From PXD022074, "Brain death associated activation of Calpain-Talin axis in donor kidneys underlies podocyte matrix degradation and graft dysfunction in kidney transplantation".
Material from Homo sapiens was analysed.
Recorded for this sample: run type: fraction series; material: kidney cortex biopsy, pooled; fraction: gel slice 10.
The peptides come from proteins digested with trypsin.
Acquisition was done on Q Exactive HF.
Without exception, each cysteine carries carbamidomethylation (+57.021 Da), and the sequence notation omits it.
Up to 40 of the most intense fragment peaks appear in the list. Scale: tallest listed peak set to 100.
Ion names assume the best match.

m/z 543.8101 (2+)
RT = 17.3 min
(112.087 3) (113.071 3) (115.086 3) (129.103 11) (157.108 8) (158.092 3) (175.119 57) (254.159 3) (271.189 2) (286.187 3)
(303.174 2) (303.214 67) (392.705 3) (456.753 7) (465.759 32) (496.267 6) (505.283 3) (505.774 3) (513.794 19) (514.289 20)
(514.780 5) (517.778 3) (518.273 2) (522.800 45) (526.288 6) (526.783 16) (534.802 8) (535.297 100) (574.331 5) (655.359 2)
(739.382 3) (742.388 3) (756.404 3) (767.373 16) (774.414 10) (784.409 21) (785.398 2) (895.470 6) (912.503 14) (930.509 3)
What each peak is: y1 (175.119) | y6 (574.331) | y8 (774.414) | y9 (930.509) | y9++ (465.759) | b7 (742.388) | b9 (912.503) | b9++ (456.753) | y1-H2O (157.108) | y1-NH3 (158.092) | y8-H2O (756.404) | b4-NH3 (496.267) | b9-NH3 (895.470) | precursor-H2O++ (534.802) | precursor-NH3++ (535.297) | R-NH3 immonium (112.087)
Proposed peptide: RRAEASAAVR
Match confidence: very strong, 99%
Could also be: none
Share of listed intensity explained: 51% | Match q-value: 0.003 | Source protein: Forkhead box protein I2 (FOXI2, Q6ZQN5) | Precursor neutral mass: 1085.606 Da | Residues whose order the peaks leave open: A3-E4, A5-A7, A8-V9